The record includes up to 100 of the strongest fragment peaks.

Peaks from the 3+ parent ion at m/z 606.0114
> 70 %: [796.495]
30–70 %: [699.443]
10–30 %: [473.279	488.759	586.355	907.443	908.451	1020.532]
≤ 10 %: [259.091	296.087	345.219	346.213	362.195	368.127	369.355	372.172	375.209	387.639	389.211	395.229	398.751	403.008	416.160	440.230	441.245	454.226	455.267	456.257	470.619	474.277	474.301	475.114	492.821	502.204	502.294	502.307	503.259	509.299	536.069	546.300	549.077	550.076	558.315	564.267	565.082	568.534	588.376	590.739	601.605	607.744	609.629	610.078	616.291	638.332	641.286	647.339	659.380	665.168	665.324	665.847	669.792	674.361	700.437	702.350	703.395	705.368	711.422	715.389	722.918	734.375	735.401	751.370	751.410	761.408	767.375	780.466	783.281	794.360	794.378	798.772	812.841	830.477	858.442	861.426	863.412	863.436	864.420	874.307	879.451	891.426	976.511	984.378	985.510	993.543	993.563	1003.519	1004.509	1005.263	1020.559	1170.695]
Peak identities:
796.495  y7
699.443  y6
586.355  y5
907.443  b7
1020.532  b8
473.279  y4
372.172  b3
455.267  y4-H2O
398.751  y7²⁺
502.294  int(KPYI)
647.339  b5
509.299  int(PLIQG)
879.451  a7
454.226  b7²⁺
345.219  y3
389.211  int(KPY)
Best hit: IEEFKPYIPLIQGLR
Probability: 99%
Matched intensity: 38% | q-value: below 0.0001 | Order taken from the database: I1-E3, F4-K5, P6-Y7, G13-R15

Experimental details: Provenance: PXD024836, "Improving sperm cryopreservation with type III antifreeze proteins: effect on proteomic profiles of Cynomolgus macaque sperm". Washed sperm were sonicated in lysis buffer, and protein was quantified by BCA and digested with trypsin. Peptides were separated on a 25 cm C18 column with a nanoElute UHPLC and analysed label-free on a timsTOF Pro in PASEF mode. Recorded for this sample: organism: Macaca fascicularis; material: sperm. Proteins were proteolysed with trypsin. Spectra from timsTOF Pro.